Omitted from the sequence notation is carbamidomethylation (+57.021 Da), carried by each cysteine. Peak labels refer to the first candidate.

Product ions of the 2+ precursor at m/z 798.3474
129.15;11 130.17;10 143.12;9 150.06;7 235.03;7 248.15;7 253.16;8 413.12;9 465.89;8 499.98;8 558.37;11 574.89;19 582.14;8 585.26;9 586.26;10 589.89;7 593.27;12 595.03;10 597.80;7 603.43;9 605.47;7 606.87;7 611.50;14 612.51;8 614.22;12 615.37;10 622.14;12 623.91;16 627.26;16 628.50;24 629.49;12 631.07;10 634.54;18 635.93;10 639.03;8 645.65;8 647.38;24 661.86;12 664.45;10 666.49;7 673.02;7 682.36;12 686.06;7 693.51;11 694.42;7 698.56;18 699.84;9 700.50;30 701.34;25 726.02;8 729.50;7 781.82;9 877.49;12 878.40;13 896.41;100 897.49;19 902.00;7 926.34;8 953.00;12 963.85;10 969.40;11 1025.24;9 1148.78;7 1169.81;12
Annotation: 574.89 = y10^2+; 585.26 = b5; 627.26 = y5; 682.36 = b6-18; 698.56 = y12^2+; 700.50 = b6; 878.40 = y8-18; 896.41 = y8; 897.49 = y8 isotope; 969.40 = b9
Candidate: VTSCHDPGDVEHSR
Estimated probability: 0.90
Elemental formula: C63H98N22O25S | Precursor mass error: +0.5 ppm | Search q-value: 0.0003 | Protein match: Seizure protein 6 homolog (SEZ6, Q53EL9) | Precursor neutral mass: 1594.680 Da | Stretches of unproven order: V1-T2, S3-C4, P7-D9, V10-R14

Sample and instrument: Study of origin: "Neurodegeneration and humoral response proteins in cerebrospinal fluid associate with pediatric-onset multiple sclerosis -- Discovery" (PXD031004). Species sampled: Homo sapiens. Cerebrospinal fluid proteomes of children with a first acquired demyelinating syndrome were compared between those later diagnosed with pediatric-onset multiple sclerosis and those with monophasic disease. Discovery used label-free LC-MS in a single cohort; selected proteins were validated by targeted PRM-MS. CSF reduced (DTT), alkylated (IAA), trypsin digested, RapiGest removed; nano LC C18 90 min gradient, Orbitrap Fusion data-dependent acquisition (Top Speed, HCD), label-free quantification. Recorded for this sample: material: cerebrospinal fluid; time: first demyelinating attack. Protease: trypsin. Analysis was carried out on Orbitrap Fusion. Low-resolution MS/MS; allow 0.5 m/z on fragment masses.